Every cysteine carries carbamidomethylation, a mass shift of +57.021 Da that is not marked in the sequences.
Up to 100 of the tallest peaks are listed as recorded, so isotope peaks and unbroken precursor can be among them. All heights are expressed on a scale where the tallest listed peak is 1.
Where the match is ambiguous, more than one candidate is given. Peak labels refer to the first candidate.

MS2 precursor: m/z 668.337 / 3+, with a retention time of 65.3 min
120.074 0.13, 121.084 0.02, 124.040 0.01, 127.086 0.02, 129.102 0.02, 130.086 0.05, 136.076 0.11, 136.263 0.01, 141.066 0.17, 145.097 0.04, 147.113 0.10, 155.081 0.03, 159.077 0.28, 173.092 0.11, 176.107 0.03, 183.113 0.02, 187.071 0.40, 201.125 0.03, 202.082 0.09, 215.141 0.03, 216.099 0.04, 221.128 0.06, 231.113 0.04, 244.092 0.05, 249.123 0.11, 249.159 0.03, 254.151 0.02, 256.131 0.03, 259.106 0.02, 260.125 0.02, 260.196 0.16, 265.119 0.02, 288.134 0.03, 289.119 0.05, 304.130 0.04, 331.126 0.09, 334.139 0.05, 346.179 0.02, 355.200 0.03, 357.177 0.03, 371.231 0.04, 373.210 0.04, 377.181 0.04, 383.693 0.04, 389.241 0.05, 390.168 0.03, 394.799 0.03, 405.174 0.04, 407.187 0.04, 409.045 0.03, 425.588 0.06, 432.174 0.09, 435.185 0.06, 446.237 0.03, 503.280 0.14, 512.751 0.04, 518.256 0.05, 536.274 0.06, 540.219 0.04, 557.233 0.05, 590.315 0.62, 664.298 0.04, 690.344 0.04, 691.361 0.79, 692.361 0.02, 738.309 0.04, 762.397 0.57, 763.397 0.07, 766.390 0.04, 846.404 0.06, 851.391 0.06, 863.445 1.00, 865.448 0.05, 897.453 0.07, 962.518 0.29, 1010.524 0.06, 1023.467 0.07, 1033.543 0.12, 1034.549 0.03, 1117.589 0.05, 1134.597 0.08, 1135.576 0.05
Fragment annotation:
  129.10 y1-18
  130.09 y1-17
  136.08 imm(Y)
  145.10 TA-28 internal
  147.11 y1
  155.08 TA-18 internal
  159.08 a2
  173.09 TA internal
  183.11 VT-18 internal
  187.07 b2
  201.13 VT internal
  202.08 SN internal
  216.10 NE-28 internal
  221.13 FT-28 internal
  231.11 FT-18 internal
  244.09 NE internal
  249.12 FT internal
  260.13 TGT internal
  260.20 y2
  265.12 TY internal
  331.13 SNE internal
  334.14 b3
  346.18 y6^2
  357.18 NEI internal
  371.23 y3-18
  373.21 TAVT internal
  389.24 y3
  432.17 TSNE internal
  435.19 b4
  503.28 y4
  590.32 y5
  691.36 y6
  692.36 y6 iso1
  738.31 b7-18
  762.40 y7
  763.40 y7 iso1
  851.39 b8-18
  863.45 y8
  962.52 y9
  1023.47 b10-18
  1033.54 y10
  1034.55 y10 iso1
  1134.60 y11
Leading candidate: GEFTGTYITAVTATSNEIK
Chance of being right: 99%
Theoretical neutral mass: 2001.9895 Da
Bond coverage: 14 of 18
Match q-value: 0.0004
Protein match: Avidin (AVD, P02701)
Location: 51-69
Protein's organism: Gallus gallus
Measured neutral mass: 2001.989 Da

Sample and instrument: Organisms in this study: Homo sapiens and Mus musculus. The sample was digested using trypsin. Instrument = Q Exactive.